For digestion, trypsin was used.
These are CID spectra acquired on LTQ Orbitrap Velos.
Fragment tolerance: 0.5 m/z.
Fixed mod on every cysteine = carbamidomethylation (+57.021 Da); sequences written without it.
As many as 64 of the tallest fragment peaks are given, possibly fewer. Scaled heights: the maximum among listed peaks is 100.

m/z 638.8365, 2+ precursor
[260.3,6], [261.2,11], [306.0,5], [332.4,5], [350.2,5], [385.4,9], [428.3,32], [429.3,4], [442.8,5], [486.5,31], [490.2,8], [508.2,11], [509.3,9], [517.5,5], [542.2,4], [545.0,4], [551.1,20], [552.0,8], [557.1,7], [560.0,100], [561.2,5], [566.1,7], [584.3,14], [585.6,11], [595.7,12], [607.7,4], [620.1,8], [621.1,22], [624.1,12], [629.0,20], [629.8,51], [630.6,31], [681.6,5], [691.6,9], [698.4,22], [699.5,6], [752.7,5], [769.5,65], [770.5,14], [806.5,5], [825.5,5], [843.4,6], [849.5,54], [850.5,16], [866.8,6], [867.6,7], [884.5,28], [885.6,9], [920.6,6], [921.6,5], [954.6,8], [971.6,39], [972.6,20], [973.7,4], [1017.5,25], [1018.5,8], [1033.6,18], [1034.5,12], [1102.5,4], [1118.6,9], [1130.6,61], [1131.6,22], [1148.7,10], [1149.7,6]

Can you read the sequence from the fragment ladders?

Converting the precursor at m/z 638.8365 (2+) to neutral mass gives 1275.658 Da.

Reading from the C-terminal end, the y series starts at water plus a proton (19.018):
y2 260.3: +241.3 = a gap consistent with K/Q + L/I
y4 428.3: +168.0 = a gap consistent with A + P
y5 584.3: +156.0 = R
y6 698.4: +114.1 = N
y7 769.5: +71.1 = A
y8 884.5: +115.0 = D
y9 971.6: +87.1 = S
y10 1118.6: +147.0 = F
Beyond the last y ion, up to the whole peptide (MH+): 158.1 = a gap consistent with A + S, or G + T

The b series is read from the N-terminus and starts from a proton (1.007):
b? 306.0: +305.0 = a stretch that the mass alone does not identify
b? 508.2: +202.2 = a gap consistent with A + M, or D + S, or T + T
b? 849.5: +341.3 = a stretch that the mass alone does not identify
b? 1017.5: +168.0 = a gap consistent with A + P
b? 1130.6: +113.1 = L/I
Taking water and the last b ion from MH+ leaves 128.1 = K/Q

So far the sequence reads {158.1}FSDANR{168.0}L(K/Q), with masses in place of the unread parts. L stands for leucine or isoleucine, which have the same mass.

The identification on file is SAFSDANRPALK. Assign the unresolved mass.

SA accounts for the 158.1 gap (calc. 158.069).
PA accounts for the 168.0 gap (calc. 168.090).
Its calculated mass is 1275.657 Da, and the precursor gives 1275.658.

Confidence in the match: secure, 99%
Annotated peaks:
  260.3 y2
  428.3 y4
  584.3 y5
  698.4 y6
  769.5 y7
  385.4 y7^2
  884.5 y8
  442.8 y8^2
  971.6 y9
  486.5 y9^2
  1118.6 y10
  560.0 y10^2
  306.0 b3
  508.2 b5
  849.5 b8
  1017.5 b10
  1130.6 b11
  490.2 b5-H2O
  1102.5 a11
  629.8 parent-H2O^2
  429.3 y4 13C
  699.5 y6 13C
  770.5 y7 13C
  850.5 b8 13C
  885.6 y8 13C
  972.6 y9 13C
  1018.5 b10 13C
  1131.6 b11 13C